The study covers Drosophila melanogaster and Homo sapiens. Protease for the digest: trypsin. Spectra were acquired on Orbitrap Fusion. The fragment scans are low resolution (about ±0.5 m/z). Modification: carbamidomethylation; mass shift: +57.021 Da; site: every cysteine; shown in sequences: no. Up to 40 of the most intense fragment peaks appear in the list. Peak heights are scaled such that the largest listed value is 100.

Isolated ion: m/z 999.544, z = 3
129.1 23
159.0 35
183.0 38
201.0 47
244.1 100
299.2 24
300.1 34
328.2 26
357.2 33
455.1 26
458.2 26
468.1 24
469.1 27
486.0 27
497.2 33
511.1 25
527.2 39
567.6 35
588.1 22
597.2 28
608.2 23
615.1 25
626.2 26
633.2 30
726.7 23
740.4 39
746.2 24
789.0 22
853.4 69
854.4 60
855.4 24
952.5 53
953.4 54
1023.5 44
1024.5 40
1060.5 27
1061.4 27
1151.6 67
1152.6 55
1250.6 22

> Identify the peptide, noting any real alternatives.
1. EAVWFLSNITAGNQSQVQAVINVGLLPK	99%

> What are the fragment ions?
m/z 244.1: y2
m/z 853.4: y8
m/z 1151.6: y11
m/z 1152.6: y11 M+1
m/z 952.5: y9
m/z 201.0: b2
m/z 1023.5: y10
m/z 527.2: y5
m/z 740.4: y7
m/z 183.0: b2-18
m/z 159.0: W immonium
m/z 300.1: b3
m/z 357.2: y3
m/z 633.2: b5
m/z 469.1: b4-17
m/z 1060.5: b9
m/z 458.2: a4
m/z 626.2: y6 or y12^2
m/z 746.2: b6
m/z 468.1: b4-18
m/z 608.2: y6-18
m/z 1250.6: y12

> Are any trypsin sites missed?
There are none.

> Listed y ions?
y2, y3, y5, y7, y8, y9, y10, y11 and y12.

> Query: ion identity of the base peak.
For m/z 244.1, the assignment is y2: the last 2 residues (PK), charge 1+.

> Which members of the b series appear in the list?
b2, b3, b5, b6 and b9.